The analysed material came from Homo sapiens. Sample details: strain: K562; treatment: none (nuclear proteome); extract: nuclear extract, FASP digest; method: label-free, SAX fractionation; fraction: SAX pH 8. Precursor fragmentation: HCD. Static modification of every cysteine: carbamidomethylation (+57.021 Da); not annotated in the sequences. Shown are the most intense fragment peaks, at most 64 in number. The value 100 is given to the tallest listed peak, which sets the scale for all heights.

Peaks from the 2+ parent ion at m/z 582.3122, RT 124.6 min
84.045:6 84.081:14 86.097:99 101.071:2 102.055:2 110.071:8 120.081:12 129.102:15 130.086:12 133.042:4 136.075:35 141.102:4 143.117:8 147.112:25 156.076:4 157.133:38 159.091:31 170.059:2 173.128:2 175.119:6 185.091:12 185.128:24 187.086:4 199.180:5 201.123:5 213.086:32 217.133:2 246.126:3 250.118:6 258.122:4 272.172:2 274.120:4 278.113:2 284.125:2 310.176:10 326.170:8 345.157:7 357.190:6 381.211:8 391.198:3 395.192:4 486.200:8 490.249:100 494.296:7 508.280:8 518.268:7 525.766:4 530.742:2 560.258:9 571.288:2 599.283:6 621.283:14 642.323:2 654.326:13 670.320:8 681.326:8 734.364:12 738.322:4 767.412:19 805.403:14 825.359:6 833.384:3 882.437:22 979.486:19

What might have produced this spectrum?
IAPDICIAYK [99%]

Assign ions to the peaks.
84.081 [imm. K-17]; 86.097 [imm. L/I]; 129.102 [y1-18]; 130.086 [y1-17]; 133.042 [imm. C(cam)]; 136.075 [imm. Y]; 147.112 [y1]; 157.133 [a2]; 185.091 [int(PD-28)]; 185.128 [b2]; 213.086 [int(PD)]; 246.126 [int(IC-28)]; 274.120 [int(IC)]; 284.125 [int(APD)]; 310.176 [y2]; 326.170 [int(PDI)]; 345.157 [int(CIA)]; 381.211 [y3]; 486.200 [int(PDIC)]; 490.249 [y8^2+]; 494.296 [y4]; 525.766 [y9^2+]; 599.283 [int(PDICI)]; 642.323 [a6]; 654.326 [y5]; 670.320 [b6]; 767.412 [y6]; 882.437 [y7]; 979.486 [y8]

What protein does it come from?
Origin recognition complex subunit 3 (ORC3, Q9UBD5), residues 625 to 634.

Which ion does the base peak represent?
The peak at m/z 490.249 belongs to y8^2+, i.e. the last 8 residues (PDICIAYK), charge 2+.

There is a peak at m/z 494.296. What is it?
Identity of m/z 494.296: y4 - the last 4 residues (IAYK), charge 1+.